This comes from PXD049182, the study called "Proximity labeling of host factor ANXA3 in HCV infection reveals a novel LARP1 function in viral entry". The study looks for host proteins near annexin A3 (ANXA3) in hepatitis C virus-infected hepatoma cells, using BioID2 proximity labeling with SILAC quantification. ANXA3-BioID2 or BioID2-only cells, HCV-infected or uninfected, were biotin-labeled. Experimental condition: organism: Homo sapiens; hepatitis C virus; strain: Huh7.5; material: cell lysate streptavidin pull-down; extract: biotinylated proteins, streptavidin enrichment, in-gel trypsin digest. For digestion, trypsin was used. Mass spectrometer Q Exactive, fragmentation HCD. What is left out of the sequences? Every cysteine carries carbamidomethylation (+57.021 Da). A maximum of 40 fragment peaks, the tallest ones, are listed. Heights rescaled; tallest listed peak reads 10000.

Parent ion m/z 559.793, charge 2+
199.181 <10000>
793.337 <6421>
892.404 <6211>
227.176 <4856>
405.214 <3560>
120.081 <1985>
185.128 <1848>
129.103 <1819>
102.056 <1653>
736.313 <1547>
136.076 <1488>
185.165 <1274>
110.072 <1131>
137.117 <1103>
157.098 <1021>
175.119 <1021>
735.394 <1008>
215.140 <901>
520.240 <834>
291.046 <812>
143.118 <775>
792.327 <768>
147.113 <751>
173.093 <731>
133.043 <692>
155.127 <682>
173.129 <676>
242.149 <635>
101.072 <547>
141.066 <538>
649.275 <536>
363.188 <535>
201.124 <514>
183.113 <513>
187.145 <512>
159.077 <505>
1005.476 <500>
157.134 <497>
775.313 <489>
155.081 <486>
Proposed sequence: LLVGSEDYGR(+10.01)
Est. probability: 99%
Competing matches: none
Modified residues: a heavy SILAC label on R10
Chemical formula: C42[13C]6H77N9[15N]4O17
Calculated mass: 1117.5643 Da
Backbone bonds with an ion: 7 of 9
Measured neutral mass: 1117.571 Da
Stretches of unproven order: S5-E6
Assignments:
102.056 E immonium
129.103 internal VG-CO
136.076 Y immonium
157.098 internal VG
185.128 y1
199.181 a2
227.176 b2
242.149 y2
405.214 y3
520.240 y4
736.313 y6
793.337 y7
892.404 y8